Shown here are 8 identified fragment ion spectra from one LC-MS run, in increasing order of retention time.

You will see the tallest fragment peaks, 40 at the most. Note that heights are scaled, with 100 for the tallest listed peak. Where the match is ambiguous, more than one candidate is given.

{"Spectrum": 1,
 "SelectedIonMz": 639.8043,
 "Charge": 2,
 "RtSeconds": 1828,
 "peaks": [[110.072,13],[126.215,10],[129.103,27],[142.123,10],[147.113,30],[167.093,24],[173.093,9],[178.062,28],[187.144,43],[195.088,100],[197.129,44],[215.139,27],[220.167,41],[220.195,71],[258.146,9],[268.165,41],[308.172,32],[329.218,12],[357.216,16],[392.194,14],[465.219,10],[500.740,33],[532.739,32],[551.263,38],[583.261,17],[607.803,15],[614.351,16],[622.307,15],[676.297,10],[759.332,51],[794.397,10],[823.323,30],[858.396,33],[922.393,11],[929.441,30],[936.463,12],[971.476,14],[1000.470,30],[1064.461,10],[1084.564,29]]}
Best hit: ITAAVM[Oxidation]HM[Oxidation]GGMK - probable
Chemical formula: C52H91N15O16S3
Neutral mass: 1277.594 Da
Ions assigned: imm H 110.072, y1-18 129.103, y1 147.113, a2 187.144, b2-18 197.129, b2 215.139, b3-18 268.165, a4 329.218, b4 357.216, y4 392.194, y10-64^2 500.740, y10^2 532.739, y11-64^2 551.263, y11^2 583.261, prec-64^2 607.803, y6 676.297, y7-64 759.332, y7 823.323, y8-64 858.396, y8 922.393, y10-64 1000.470, y10 1064.461

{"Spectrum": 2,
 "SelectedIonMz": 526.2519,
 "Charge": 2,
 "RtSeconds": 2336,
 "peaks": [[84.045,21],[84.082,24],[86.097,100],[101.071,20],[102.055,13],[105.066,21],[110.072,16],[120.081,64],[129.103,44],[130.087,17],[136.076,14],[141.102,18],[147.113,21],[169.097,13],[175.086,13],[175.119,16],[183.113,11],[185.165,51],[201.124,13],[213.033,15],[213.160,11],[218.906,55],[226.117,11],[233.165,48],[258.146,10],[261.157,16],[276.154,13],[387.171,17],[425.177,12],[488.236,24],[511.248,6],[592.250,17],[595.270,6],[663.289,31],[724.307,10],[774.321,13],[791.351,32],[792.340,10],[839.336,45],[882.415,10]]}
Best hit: LVDEC[Carbamidomethyl]YPR - probable
Chemical formula: C45H70N12O15S
Neutral mass: 1050.489 Da
Ions assigned: imm E-18 84.045, imm L/I 86.097, imm E 102.055, imm Y 136.076, y1 175.119, a2 185.165, b2 213.160, y4 595.270, y5 724.307, y6 839.336

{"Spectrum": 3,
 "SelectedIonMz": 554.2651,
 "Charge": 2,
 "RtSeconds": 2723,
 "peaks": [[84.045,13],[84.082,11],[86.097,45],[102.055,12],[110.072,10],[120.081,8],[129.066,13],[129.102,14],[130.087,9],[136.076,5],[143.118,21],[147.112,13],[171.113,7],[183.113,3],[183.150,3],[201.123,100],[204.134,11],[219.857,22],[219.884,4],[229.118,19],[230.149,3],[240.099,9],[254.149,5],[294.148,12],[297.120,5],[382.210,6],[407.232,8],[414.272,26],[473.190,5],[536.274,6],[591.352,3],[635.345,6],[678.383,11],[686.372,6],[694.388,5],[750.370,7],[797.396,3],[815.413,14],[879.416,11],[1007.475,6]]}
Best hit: DIEDVEIM[Oxidation]K - confident
Chemical formula: C46H78N10O19S
Neutral mass: 1106.516 Da
Ions assigned: imm E-18 84.045, imm K-17 84.082, imm L/I 86.097, imm E 102.055, y1-18 129.102, y1-17 130.087, y1 147.112, a2 201.123, b2 229.118, y2-64 230.149, y2 294.148, y3 407.232, b4 473.190, y4 536.274, y5 635.345, y6-64 686.372, y6 750.370, y7-64 815.413, y7 879.416

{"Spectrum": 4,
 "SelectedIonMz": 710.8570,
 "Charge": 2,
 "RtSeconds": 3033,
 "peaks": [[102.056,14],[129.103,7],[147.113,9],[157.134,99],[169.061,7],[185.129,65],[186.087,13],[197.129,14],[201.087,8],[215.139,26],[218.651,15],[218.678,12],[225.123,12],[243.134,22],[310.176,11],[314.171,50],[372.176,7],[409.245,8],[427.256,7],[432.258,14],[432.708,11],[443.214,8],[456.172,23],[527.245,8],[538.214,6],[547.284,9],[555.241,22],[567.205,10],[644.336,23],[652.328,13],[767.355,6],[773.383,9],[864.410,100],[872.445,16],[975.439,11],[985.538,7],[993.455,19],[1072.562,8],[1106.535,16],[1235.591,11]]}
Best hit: GQYSLVEPDGSIR - probable
Chemical formula: C61H97N17O22
Neutral mass: 1419.699 Da
Ions assigned: imm E 102.056, b2-17 169.061, b2 186.087, y4 432.258, y5 547.284, y6 644.336, y7 773.383, y8 872.445, y9 985.538, y10 1072.562
Likely interfering peptide: AIELEPDNEVYK [z=2] - y1 147.113, b2 185.129, y2 310.176, b3 314.171, y3 409.245, b4 427.256, y5 652.328, y6 767.355, y7 864.410, y8 993.455, y9 1106.535

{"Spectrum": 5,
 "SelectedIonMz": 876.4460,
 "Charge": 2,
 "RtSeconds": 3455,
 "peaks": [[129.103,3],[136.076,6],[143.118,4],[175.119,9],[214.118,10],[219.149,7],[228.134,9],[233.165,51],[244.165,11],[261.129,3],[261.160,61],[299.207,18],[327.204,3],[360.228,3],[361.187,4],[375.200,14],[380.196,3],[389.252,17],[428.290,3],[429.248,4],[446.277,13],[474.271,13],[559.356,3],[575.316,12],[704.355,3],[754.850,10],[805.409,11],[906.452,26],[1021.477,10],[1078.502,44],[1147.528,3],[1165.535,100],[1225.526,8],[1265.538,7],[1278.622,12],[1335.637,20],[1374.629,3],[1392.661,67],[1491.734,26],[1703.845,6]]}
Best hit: IFVGGISGDTTEADLTR - confident
Chemical formula: C75H122N20O28
Neutral mass: 1750.877 Da
Ions assigned: y1 175.119, int. VGG 214.118, int. GGI 228.134, a2 233.165, b2 261.160, int. VGGI 327.204, b3 360.228, int. FVGG 361.187, y3 389.252, a5 446.277, b5 474.271, y5 575.316, y6 704.355, y7 805.409, y8 906.452, y9 1021.477, y10 1078.502, y11-18 1147.528, y11 1165.535, y12 1278.622, y13 1335.637, y14 1392.661, y15 1491.734

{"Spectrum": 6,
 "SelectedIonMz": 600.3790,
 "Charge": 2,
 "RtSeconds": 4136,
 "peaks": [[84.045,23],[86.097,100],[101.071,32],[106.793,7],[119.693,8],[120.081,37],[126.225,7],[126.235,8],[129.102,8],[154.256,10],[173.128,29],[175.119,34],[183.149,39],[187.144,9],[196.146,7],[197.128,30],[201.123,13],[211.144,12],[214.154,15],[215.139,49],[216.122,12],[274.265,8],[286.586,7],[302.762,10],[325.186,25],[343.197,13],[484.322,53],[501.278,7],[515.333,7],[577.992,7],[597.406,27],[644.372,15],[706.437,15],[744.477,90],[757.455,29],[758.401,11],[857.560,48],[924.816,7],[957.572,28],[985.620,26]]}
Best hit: LTQIFLPLVR - confident
Chemical formula: C58H98N14O13
Neutral mass: 1198.743 Da
Ions assigned: imm Q-17 84.045, imm L/I 86.097, imm Q 101.071, imm F 120.081, y1 175.119, int. LP-28 183.149, a2 187.144, b2-18 197.128, int. LP 211.144, b2 215.139, b3-18 325.186, b3 343.197, y4 484.322, y5 597.406, y6 744.477, y7 857.560, y8 985.620

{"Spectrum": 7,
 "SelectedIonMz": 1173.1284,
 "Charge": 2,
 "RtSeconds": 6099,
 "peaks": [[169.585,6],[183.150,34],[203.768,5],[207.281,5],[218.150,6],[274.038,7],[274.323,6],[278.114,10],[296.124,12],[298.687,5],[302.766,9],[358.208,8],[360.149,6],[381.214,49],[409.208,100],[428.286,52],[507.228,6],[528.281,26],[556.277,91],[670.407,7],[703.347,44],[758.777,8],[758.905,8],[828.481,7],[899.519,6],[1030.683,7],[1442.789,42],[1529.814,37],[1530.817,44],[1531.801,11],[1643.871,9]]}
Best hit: [Gln->pyro-Glu]-QSPIFFISPIEGFASALEPLAK - confident
Chemical formula: C113H169N23O31
Neutral mass: 2344.242 Da
Ions assigned: y2 218.150, b3-18 278.114, b3 296.124, a4 381.214, b4 409.208, y4 428.286, a5 528.281, b5 556.277, y6 670.407, b6 703.347, y8 828.481, y9 899.519, y14 1442.789, y15 1529.814, y15 13C 1530.817

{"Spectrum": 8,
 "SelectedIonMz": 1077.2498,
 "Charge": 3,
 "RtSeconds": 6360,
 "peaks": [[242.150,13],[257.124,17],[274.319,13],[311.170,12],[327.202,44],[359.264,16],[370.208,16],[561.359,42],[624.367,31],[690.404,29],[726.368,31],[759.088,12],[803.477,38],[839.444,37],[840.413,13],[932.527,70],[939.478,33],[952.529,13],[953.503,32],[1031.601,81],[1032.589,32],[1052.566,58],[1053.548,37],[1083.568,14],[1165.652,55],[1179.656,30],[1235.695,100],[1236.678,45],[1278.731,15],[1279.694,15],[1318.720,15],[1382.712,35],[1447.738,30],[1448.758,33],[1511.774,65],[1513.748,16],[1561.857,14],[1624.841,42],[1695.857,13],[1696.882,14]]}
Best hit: VLNPVTGEEILLQQAIEM[Oxidation]GFVELETTLVK - confident
Chemical formula: C145H241N33O47S
Neutral mass: 3228.728 Da
Ions assigned: int. LQ 242.150, int. QQ 257.124, int. NPV 311.170, b3 327.202, y3 359.264, int. LQQ 370.208, y5 561.359, b6 624.367, y6 690.404, y7 803.477, y15-18^2 839.444, y8 932.527, b9 939.478, y9 1031.601, b10 1052.566, b11 1165.652, y11 1235.695, b12 1278.731, y12-64 1318.720, y12 1382.712, y13 1511.774, y14 1624.841, y15 1695.857

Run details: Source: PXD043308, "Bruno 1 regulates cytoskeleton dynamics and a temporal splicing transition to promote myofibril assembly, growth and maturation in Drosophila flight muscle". Sample origin: Drosophila melanogaster. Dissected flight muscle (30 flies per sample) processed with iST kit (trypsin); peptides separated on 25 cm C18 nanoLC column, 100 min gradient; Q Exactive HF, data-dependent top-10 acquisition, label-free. The sample: material: flight muscle. Cleavage enzyme: trypsin. MS instrument: Q Exactive HF | fragmentation: HCD.